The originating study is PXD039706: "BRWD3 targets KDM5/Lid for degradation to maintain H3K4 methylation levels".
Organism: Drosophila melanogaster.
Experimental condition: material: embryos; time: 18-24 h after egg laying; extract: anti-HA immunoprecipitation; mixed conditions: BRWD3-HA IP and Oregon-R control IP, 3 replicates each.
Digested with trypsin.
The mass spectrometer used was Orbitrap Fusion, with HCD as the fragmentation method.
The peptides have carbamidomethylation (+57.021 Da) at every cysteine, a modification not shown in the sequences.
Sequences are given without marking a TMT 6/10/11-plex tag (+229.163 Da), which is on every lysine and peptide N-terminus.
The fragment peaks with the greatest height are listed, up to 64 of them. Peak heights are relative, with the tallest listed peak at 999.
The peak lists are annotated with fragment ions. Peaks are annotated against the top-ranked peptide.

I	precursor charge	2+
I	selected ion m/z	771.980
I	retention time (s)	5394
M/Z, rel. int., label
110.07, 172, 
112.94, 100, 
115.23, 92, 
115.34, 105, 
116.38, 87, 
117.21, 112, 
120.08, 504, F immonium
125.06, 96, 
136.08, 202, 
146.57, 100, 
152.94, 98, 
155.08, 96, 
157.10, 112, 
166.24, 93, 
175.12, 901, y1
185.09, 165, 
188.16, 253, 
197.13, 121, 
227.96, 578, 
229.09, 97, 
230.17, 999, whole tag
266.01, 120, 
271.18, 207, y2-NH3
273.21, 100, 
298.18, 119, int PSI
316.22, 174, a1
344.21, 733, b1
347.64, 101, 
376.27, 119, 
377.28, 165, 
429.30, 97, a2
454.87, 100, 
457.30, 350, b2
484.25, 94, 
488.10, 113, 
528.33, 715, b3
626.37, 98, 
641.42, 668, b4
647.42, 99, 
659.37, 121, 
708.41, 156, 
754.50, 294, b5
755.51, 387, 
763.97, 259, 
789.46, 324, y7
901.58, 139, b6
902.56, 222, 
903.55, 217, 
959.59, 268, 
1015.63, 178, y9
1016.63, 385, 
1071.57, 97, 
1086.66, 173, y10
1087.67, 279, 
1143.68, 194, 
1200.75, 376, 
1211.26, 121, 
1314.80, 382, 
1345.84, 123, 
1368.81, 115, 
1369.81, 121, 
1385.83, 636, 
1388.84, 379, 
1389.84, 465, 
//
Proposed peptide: NLAIIFGPSIIR (confidence 0.99)
PTMs: only the fixed ones
Monoisotopic mass: 1541.9496 Da
Share of listed intensity explained: 42%
Bond coverage: 7 of 11
Observed mass: 1541.945 Da
Order not fixed by the main ion series: G7-I11